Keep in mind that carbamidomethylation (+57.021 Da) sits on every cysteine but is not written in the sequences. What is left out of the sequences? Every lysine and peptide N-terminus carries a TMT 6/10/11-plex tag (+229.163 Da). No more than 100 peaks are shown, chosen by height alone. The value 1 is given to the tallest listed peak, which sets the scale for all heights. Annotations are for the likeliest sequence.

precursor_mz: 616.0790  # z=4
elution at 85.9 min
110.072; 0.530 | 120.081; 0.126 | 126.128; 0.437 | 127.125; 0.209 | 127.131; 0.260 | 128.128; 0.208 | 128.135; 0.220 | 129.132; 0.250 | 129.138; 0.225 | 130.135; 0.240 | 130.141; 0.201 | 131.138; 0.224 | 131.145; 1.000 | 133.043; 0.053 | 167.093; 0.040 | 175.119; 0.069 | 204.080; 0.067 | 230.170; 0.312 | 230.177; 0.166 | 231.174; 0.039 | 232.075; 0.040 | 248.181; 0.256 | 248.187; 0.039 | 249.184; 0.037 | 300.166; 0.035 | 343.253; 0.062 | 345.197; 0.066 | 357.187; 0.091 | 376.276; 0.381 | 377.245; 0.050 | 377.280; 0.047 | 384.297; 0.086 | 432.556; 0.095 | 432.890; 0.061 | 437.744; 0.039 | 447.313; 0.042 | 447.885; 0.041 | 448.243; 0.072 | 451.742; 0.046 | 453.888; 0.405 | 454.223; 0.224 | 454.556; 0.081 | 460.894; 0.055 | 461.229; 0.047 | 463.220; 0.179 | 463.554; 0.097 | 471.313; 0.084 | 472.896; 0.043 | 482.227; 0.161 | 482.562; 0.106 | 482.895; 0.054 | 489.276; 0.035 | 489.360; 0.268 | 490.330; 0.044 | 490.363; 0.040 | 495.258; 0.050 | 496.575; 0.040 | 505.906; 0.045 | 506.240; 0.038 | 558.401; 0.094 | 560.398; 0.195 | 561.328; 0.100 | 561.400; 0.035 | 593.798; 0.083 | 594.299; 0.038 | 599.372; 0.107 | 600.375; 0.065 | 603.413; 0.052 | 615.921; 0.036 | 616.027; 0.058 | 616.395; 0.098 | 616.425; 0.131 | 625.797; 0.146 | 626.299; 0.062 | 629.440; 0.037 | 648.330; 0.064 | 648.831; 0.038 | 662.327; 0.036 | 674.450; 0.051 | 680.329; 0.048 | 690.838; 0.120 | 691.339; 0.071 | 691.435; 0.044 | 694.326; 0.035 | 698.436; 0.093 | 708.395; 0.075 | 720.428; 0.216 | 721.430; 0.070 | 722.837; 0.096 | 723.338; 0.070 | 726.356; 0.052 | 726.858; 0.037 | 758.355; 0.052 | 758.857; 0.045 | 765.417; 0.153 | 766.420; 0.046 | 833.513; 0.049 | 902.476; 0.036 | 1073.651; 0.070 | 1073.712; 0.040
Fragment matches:
y1: 376.276
y2: 489.360
y3: 560.398
y4: 720.428
y5: 833.513
b2: 448.243
b3: 561.328
b4: 708.395
b5: 765.417
b6: 902.476
b6++: 451.742
b7++: 495.258
b10++: 625.797
b11++: 694.326
b11+++: 463.220
b12++: 722.837
b12+++: 482.227
b13++: 758.355
b13+++: 505.906
CA-CO internal: 204.080
CA internal: 232.075
imm H: 110.072
imm F: 120.081
imm C(cam): 133.043
intact tag: 230.170
tag reporter: 126.128
tag reporter: 127.125
tag reporter: 127.131
tag reporter: 128.128
tag reporter: 128.135
tag reporter: 129.132
tag reporter: 129.138
tag reporter: 130.135
tag reporter: 130.141
tag reporter: 131.138
tag reporter: 131.145
intact tag 13C: 231.174
y1 13C: 377.280
b11+++ 13C: 463.554
b12+++ 13C: 482.562
b12+++ 13C2: 482.895
y2 13C: 490.363
b13+++ 13C: 506.240
y3 13C: 561.400
b10++ 13C: 626.299
y4 13C: 721.430
b12++ 13C: 723.338
b13++ 13C: 758.857
b5 13C: 766.420
Candidate: MSIFGHSM[+15.9949]GGHGALICALK
How sure: high
Other candidates: none in contention
Elemental formula: C102[13C]8H179N27[15N]2O28S3 | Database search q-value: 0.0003 | Source protein: S-formylglutathione hydrolase (ESD, P10768) | Position in protein: 143-161 | Protein's organism: Homo sapiens | Observed mass: 2460.287 Da

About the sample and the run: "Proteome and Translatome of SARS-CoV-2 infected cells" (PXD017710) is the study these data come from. Sample organism: Homo sapiens. The enzyme used for digestion was trypsin. Mass spectrometer: Q Exactive HF. Fragmentation method: HCD.